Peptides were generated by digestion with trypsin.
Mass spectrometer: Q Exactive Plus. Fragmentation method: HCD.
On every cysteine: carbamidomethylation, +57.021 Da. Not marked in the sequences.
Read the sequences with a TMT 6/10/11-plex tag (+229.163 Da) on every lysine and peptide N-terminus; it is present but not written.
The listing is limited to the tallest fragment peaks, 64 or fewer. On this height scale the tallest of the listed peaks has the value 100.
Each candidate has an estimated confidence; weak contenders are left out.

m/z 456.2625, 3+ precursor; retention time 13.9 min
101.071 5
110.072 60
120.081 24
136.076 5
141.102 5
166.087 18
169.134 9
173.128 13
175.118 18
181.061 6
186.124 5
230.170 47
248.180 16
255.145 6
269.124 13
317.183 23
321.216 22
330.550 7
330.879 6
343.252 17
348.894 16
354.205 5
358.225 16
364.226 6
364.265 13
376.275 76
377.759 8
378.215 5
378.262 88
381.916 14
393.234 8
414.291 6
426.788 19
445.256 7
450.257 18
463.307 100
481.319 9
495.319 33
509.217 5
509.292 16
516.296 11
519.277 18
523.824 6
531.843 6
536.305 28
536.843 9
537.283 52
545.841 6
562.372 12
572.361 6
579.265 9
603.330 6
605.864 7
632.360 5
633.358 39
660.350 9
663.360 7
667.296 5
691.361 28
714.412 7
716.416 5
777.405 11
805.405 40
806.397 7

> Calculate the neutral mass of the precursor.
1365.766 Da = 3 × (m/z − 1.00728).

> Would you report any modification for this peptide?
None to report.

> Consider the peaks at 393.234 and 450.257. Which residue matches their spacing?
It works out to 57.023, which fits glycine (G) (residue mass 57.021).

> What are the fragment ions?
376.275 y1 +K; 463.307 y2 +S; 562.372 y3 +V; 393.234 b1 +Y; 450.257 b2 +G; 537.283 b3 +S; 691.361 b5 +PG; 805.405 b6 +N; 716.416 y5-NH3; 519.277 b3-H2O; 509.292 a3; 777.405 a6; 269.124 internal PGN; 136.076 imm. Y; 230.170 tag ion

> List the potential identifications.
YGSPGNVSK, 99%

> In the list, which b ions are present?
b1, b2, b3, b5 and b6.

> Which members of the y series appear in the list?
y1, y2 and y3.